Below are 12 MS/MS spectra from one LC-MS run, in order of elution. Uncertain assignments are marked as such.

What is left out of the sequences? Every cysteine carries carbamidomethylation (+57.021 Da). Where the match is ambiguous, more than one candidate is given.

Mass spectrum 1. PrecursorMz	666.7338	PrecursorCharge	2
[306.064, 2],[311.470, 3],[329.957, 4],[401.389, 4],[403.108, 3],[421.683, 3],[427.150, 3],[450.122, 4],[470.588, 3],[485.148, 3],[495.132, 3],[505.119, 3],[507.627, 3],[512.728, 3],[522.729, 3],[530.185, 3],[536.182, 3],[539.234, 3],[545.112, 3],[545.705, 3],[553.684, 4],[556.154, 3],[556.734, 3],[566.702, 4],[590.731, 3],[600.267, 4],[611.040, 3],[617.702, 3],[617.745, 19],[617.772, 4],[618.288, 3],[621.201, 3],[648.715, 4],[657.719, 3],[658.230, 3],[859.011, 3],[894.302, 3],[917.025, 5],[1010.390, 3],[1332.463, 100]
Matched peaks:
| m/z | ion |
|---|---|
| 894.30 | b9 |
| 1010.39 | y10-H2O |
| 617.75 | parent-H3PO4++ |
| 657.72 | parent-H2O++ |
| 658.23 | parent-NH3++ |
| 1332.46 | parent |
Call: S[+79.9663]HSGSSSPSPS[+79.9663]R
How sure: very weak
Could also be: SHS[+79.9663]GSSSPSPS[+79.9663]R - very weak; SHSGSSS[+79.9663]PSPS[+79.9663]R - very weak; S[+79.9663]HSGSSSPS[+79.9663]PSR - very weak

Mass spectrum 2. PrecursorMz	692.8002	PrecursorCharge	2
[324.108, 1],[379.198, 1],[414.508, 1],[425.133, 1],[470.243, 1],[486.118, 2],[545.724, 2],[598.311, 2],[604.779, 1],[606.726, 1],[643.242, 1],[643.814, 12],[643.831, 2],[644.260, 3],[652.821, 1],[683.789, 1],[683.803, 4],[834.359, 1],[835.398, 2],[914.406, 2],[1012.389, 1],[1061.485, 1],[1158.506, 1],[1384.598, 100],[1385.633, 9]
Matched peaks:
| m/z | ion |
|---|---|
| 835.40 | y7 |
| 1061.49 | y9 +PE |
| 324.11 | b2 +RS[+79.9663] |
| 1012.39 | b8 |
| 914.41 | b8-H3PO4 |
| 643.81 | parent-H3PO4++ |
| 683.79 | parent-H2O++ |
| 1384.60 | parent |
Call: RS[+79.9663]PESCSKPEK
How sure: strong
Molecular formula: C52H90N17O23PS; Backbone bonds with an ion: 3 of 10; Taxon: Homo sapiens

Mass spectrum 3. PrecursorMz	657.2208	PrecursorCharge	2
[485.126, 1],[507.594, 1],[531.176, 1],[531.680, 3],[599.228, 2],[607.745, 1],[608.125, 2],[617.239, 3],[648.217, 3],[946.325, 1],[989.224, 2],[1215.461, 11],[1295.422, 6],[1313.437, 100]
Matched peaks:
| m/z | ion |
|---|---|
| 946.33 | y5 |
| 531.18 | y6++ +D |
| 648.22 | parent-H2O++ |
| 1313.44 | parent |
Call: HDDY[+79.9663]Y[+79.9663]RER
How sure: strong
Molecular formula: C49H70N16O23P2; Backbone bonds with an ion: 2 of 7; Taxon: Homo sapiens

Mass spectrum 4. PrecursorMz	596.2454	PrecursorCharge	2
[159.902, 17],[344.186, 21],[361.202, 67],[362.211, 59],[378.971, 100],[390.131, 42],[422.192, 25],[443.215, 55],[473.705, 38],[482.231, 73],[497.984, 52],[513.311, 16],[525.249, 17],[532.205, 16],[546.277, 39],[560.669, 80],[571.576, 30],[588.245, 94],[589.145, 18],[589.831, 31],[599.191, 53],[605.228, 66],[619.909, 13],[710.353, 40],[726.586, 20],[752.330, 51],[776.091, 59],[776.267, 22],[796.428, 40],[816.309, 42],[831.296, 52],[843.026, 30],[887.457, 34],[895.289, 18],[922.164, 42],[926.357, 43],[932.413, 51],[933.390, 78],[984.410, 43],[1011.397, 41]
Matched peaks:
| m/z | ion |
|---|---|
| 361.20 | y2 +WR |
| 933.39 | y6 |
| 831.30 | b7 |
Call: GNSTVY[+79.9663]EWR
How sure: moderate

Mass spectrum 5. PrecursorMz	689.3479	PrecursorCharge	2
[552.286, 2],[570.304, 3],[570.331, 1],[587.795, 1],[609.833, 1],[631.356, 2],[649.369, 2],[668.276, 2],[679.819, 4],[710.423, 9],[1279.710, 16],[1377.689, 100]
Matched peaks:
| m/z | ion |
|---|---|
| 710.42 | y6 |
| 668.28 | b6 |
| 587.80 | y10-NH3++ |
| 570.30 | b6-H3PO4 |
| 1377.69 | parent |
Call: VSGRTS[+79.9663]PPLLDR
How sure: weak
Could also be: VS[+79.9663]GRTSPPLLDR - very weak; VSGRT[+79.9663]SPPLLDR - very weak

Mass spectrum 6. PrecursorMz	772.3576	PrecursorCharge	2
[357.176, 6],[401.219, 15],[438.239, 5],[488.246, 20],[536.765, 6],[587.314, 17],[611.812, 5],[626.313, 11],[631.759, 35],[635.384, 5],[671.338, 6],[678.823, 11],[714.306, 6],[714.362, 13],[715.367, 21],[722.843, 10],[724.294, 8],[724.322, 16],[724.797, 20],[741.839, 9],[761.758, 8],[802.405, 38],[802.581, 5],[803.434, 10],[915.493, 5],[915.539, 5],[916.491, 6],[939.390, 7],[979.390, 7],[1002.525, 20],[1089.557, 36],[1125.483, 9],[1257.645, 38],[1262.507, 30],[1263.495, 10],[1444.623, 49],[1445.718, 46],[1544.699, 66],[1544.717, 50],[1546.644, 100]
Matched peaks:
| m/z | ion |
|---|---|
| 401.22 | y3 +PER |
| 488.25 | y4 +S |
| 587.31 | y5 +V |
| 715.37 | y6 +Q |
| 802.41 | y7 +S |
| 915.49 | y8 +I |
| 1002.53 | y9 +S |
| 1089.56 | y10 +S |
| 536.77 | y10-NH3++ |
| 1257.65 | y12-H3PO4 |
| 357.18 | b4-H3PO4 |
| 724.29 | b7-H2O |
| 939.39 | b9-H2O |
| 1125.48 | b11-H2O |
Call: TSS[+79.9663]VSSISQVSPER
How sure: moderate
Could also be: TS[+79.9663]SVSSISQVSPER - very weak; T[+79.9663]SSVSSISQVSPER - very weak
Taxon: Homo sapiens

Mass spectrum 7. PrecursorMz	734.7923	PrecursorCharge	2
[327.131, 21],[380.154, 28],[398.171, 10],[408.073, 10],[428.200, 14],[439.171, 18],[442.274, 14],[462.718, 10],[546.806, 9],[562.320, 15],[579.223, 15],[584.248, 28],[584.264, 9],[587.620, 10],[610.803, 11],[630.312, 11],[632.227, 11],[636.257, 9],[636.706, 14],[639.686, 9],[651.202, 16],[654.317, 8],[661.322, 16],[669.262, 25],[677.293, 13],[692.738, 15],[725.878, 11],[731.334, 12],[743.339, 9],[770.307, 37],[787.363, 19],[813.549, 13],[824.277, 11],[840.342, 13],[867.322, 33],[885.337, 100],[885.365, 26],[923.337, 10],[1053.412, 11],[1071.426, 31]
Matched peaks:
| m/z | ion |
|---|---|
| 439.17 | y3 +S[+79.9663]PR |
| 669.26 | y5 +ET |
| 770.31 | y6 +T |
| 885.34 | y7 +D |
| 1071.43 | y8 +W |
| 327.13 | b3 +[-17.0265]-QNT |
| 398.17 | b4 +A |
| 584.25 | b5 +W |
| 787.36 | y7-H3PO4 |
| 867.32 | y7-H2O |
| 1053.41 | y8-H2O |
| 380.15 | b4-H2O |
Call: [-17.0265]-QNTAWDTETS[+79.9663]PR
How sure: strong
Molecular formula: C58H86N17O26P; Backbone bonds with an ion: 6 of 11; Taxon: Homo sapiens

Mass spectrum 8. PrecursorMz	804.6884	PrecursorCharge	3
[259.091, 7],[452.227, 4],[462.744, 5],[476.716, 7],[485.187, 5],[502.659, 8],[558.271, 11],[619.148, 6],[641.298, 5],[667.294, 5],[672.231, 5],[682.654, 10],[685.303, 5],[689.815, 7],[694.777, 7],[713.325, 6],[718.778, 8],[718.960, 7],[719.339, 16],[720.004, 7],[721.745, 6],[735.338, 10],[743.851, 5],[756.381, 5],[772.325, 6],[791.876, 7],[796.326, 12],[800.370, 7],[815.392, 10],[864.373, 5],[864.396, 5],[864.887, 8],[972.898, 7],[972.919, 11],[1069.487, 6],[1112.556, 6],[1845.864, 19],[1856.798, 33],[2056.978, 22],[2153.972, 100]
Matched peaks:
| m/z | ion |
|---|---|
| 735.34 | y13++ |
| 864.37 | y15++ +EE |
| 1856.80 | y16 +E |
| 2153.97 | y19 +PLS |
| 259.09 | b2 +EE |
| 685.30 | b6 |
| 815.39 | y15-H3PO4++ |
| 1845.86 | y17-H3PO4 |
| 667.29 | b6-H2O |
| 796.33 | b7-H2O |
| 485.19 | int(EEEP) |
Call: EEPLSEEEPCTSTAIAS[+79.9663]PEKK
How sure: moderate
Could also be: EEPLSEEEPCTST[+79.9663]AIASPEKK - very weak
Taxon: Homo sapiens

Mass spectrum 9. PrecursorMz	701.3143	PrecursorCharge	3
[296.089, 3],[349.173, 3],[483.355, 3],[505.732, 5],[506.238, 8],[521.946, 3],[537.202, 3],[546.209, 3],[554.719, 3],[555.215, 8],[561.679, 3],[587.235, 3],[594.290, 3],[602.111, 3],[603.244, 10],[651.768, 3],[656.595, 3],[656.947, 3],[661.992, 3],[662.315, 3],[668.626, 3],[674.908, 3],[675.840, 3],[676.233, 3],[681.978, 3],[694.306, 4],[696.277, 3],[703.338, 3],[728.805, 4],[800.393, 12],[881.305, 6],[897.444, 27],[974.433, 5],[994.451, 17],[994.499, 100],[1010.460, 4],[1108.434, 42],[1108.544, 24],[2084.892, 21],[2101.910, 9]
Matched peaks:
| m/z | ion |
|---|---|
| 703.34 | y6 |
| 800.39 | y7 +P |
| 897.44 | y8 +P |
| 994.50 | y9 +P |
| 1108.54 | y10 +N |
| 675.84 | y12++ +EL |
| 881.31 | b7 |
| 1108.43 | b9 +LN |
| 554.72 | b9++ |
| 603.24 | b10++ +P |
| 651.77 | b11++ +P |
| 728.81 | b13++ +PG |
| 1010.46 | b9-H3PO4 |
| 505.73 | b9-H3PO4++ |
| 546.21 | b9-NH3++ |
| 2101.91 | parent |
Call: SREDS[+79.9663]PELNPPPGIEDNR
How sure: moderate
Could also be: S[+79.9663]REDSPELNPPPGIEDNR - very weak
Taxon: Homo sapiens

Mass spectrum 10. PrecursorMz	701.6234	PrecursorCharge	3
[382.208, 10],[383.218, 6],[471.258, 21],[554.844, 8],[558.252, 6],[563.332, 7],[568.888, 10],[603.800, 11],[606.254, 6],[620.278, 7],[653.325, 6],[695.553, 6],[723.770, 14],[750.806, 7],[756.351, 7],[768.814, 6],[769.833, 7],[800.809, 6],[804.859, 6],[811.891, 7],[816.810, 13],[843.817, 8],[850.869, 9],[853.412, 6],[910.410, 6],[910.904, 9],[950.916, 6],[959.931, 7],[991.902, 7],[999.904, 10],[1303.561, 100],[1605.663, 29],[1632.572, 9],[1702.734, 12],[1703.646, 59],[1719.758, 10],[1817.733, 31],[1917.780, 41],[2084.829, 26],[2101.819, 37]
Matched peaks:
| m/z | ion |
|---|---|
| 723.77 | y12++ |
| 816.81 | y13++ +W |
| 1703.65 | y14 +A |
| 1917.78 | y16 +TL |
| 471.26 | b5 |
| 1605.66 | y14-H3PO4 |
| 843.82 | y14-NH3++ |
| 910.41 | y16-H3PO4++ |
| 382.21 | b4-H2O |
| 620.28 | b12-H3PO4++ |
| 910.90 | y16-H3PO4++ iso1 |
Call: NATLAWDSSHSS[+79.9663]IQNS[+79.9663]PK
How sure: very weak
Could also be: NATLAWDSSHS[+79.9663]SIQNS[+79.9663]PK - very weak; NATLAWDSS[+79.9663]HSSIQNS[+79.9663]PK - very weak; NATLAWDS[+79.9663]SHSSIQNS[+79.9663]PK - very weak
Taxon: Homo sapiens

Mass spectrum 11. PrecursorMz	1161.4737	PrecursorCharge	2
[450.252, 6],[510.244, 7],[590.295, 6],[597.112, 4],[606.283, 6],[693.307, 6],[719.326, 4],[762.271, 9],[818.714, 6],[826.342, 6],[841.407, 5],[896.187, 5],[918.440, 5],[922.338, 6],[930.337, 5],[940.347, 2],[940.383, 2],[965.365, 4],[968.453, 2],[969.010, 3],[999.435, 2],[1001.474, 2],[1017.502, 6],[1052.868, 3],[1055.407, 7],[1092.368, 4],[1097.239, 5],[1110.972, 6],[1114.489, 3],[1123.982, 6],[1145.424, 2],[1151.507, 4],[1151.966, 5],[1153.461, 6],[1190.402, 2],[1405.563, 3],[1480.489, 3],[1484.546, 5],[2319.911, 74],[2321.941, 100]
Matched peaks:
| m/z | ion |
|---|---|
| 1190.40 | y10 |
| 590.30 | b5 |
| 918.44 | b8 +DNV |
| 1017.50 | b9 +V |
| 2321.94 | parent |
Call: NVVNYDNVVDTGS[+79.9663]ETDEEDK
How sure: very weak
Could also be: NVVNYDNVVDTGSET[+79.9663]DEEDK - very weak; NVVNYDNVVDT[+79.9663]GSETDEEDK - very weak

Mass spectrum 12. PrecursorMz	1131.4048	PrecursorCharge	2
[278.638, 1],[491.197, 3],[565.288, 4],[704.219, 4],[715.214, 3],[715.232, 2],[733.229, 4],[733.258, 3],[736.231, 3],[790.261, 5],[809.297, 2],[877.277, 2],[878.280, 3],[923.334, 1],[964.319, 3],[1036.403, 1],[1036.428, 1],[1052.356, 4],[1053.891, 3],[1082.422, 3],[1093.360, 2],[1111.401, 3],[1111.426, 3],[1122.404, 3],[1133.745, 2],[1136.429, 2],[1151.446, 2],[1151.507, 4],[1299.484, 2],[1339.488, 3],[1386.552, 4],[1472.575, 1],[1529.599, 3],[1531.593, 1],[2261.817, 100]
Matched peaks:
| m/z | ion |
|---|---|
| 923.33 | y6 |
| 1036.40 | y7 +L |
| 1151.45 | y8 +D |
| 1472.58 | y11 +SSF |
| 1529.60 | y12 +G |
| 1052.36 | y16++ |
| 733.23 | b6 |
| 790.26 | b7 +G |
| 877.28 | b8 +S |
| 964.32 | b9 +S |
| 1111.40 | b10 +F |
| 1339.49 | b12 +DL |
| 715.21 | b6-H2O |
| 1093.36 | b10-H2O |
| 1082.42 | parent-H3PO4++ |
| 1122.40 | parent-H2O++ |
| 2261.82 | parent |
Call: SAAEMY[+79.9663]GSSFDLDY[+79.9663]DFQR
How sure: strong
Molecular formula: C92H130N22O39P2S; Backbone bonds with an ion: 8 of 17; Taxon: Homo sapiens

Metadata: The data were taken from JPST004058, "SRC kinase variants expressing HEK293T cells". Origin (species): Homo sapiens. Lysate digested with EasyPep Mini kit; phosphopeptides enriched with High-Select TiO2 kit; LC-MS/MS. Conditions of this sample: strain: HEK293T; material: cell lysate; extract: TiO2 phosphopeptide enrichment. The sample was digested using trypsin.